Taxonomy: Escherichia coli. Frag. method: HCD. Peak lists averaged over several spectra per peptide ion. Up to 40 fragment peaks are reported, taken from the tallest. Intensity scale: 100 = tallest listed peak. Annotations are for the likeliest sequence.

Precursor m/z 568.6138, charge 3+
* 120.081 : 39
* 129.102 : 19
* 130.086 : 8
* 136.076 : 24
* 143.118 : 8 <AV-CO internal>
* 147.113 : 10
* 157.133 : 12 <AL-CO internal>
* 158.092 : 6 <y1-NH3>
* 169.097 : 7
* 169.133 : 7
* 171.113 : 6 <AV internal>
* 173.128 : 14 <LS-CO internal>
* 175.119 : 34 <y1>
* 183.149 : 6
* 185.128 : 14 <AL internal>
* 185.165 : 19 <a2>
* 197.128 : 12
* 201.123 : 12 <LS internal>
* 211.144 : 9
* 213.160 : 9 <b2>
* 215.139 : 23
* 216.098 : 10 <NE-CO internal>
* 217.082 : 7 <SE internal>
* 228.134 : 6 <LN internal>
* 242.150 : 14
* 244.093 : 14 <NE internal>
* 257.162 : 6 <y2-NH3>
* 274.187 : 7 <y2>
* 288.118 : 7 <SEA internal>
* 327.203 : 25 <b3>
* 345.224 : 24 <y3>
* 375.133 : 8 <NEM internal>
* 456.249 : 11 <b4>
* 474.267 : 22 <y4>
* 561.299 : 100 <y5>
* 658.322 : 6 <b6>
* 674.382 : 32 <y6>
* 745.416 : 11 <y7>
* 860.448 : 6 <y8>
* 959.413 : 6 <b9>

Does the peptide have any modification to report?
No, there is none to report.

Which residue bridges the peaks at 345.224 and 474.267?
Observed 129.043, residue mass 129.043, matched to glutamate (E).

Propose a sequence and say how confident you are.
VLNEMAADDALSEAVR
Match confidence: confident, 99%

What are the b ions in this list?
b2, b3, b4, b6 and b9.

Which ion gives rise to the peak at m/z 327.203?
m/z: 327.203 | Ion: b3 | Description: the first 3 residues (VLN), charge 1+

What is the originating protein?
UPF0253 protein YaeP (yaeP, P0A8K5), residues 33 to 48.

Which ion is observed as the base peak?
What appears at m/z 561.299 is y5, namely the last 5 residues (SEAVR), charge 1+.